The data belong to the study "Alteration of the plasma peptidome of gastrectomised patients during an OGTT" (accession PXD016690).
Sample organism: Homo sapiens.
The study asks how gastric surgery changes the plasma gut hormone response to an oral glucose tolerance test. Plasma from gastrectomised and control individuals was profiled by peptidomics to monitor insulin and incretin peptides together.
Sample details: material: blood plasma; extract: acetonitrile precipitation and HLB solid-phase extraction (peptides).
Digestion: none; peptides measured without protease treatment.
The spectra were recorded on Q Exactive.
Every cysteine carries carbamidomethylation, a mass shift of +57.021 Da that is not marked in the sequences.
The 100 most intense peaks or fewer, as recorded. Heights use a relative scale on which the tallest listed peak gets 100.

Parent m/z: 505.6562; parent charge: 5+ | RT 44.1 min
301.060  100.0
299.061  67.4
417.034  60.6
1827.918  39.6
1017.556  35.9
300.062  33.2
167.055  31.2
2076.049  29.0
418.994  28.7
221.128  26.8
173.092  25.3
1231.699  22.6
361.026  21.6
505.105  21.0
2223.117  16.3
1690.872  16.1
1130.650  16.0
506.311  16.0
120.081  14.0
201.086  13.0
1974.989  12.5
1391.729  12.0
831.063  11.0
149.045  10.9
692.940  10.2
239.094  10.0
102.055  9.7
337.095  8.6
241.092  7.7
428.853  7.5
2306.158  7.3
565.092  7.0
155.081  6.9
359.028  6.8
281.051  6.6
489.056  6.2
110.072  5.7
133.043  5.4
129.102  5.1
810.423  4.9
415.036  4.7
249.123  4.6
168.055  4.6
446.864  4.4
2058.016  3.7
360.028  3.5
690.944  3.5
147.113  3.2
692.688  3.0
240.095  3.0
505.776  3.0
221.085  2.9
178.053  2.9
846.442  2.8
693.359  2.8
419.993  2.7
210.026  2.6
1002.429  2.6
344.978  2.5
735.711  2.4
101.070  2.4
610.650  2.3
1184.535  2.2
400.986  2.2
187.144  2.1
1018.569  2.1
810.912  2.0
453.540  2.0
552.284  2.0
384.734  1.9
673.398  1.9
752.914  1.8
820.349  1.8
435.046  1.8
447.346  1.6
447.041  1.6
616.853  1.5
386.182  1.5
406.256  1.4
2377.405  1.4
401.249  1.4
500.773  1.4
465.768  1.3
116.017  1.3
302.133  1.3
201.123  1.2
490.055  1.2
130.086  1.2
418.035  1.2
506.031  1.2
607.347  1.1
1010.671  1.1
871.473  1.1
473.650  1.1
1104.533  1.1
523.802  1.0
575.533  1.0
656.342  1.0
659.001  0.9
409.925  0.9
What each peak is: 147.11 y1 +K; 673.40 y5; 401.25 y6++ +K; 465.77 y7++ +E; 1017.56 y8 +S; 1130.65 y9 +L; 1231.70 y10 +T; 1391.73 y11 +C; 752.91 y12++ +I; 810.42 y13++ +D; 1690.87 y14 +A; 1827.92 y15 +H; 1974.99 y16 +F; 659.00 y16+++; 2076.05 y17 +T; 692.69 y17+++; 2223.12 y18 +F; 201.09 b2 +AE; 302.13 b3 +T; 129.10 y1-H2O; 130.09 y1-NH3; 500.77 y8-NH3++; 607.35 y10-H2O++; 2306.16 y19-H2O; 1002.43 b9-H2O; 173.09 a2; 386.18 int TFH; 101.07 imm Q; 102.06 imm E; 110.07 imm H; 120.08 imm F; 133.04 imm C(cam)
Leading candidate: AETFTFHADICTLSEKERQIK [very strong]
Modifications: only the fixed ones
Formula: C110H174N30O36S
Monoisotopic mass: 2523.2428 Da
Matched intensity: 34%
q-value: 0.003
Source protein: Albumin (ALB, P02768)
Location: 528-548
Species: Homo sapiens
Residues whose order the peaks leave open: A1-E2, E17-I20